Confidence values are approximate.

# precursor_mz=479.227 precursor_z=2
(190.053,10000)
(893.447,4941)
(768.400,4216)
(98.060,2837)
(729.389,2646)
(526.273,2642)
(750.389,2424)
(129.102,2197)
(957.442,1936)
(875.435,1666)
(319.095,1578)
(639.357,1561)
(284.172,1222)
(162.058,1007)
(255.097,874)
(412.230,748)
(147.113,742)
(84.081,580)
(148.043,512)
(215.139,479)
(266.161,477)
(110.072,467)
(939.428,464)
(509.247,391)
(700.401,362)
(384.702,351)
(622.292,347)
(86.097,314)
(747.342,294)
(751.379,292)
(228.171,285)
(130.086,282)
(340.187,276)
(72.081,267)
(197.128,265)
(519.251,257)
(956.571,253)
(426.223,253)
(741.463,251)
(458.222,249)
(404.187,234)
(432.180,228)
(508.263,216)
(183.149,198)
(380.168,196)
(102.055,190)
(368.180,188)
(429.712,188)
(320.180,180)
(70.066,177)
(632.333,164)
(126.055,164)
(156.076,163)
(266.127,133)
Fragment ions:
immonium K-NH3: 84.081
immonium L/I: 86.097
immonium E: 102.055
immonium H: 110.072
y1-H2O+: 129.102
y1-NH3+: 130.086
y1+: 147.113
a1+: 162.058
b1+: 190.053
b2-CH4SO+: 255.097
y2-H2O+: 266.161
y2+: 284.172
b2+: 319.095
y6++: 320.180
b3-CH4SO+: 368.180
int NGAH: 380.168
y7++: 384.702
a3+: 404.187
y4+: 412.230
b3+: 432.180
y5-NH3+: 509.247
y5+: 526.273
y6+: 639.357
b7-CH4SO+: 747.342
y7-H2O+: 750.389
y7-NH3+: 751.379
y7+: 768.400
parent+: 957.442
Suggested sequence: [Acetyl]-M[Oxidation]EINGAHK [99%]
Formula: C39H64N12O14S; Monoisotopic mass: 956.4386 Da; Bonds covered: 6 of 7; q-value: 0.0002; Residues whose order the peaks leave open: G5-A6

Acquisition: Species sampled: Arabidopsis thaliana. Experimental condition: strain: Col-0; material: root; treatment: biotin 150 µM, 1 h; extract: streptavidin pull-down of biotinylated proteins. The proteins underwent trypsin digestion. The mass spectrometer was Q Exactive HF. Fragment m/z values are singly charged equivalents where a charge could be assigned, and as recorded otherwise.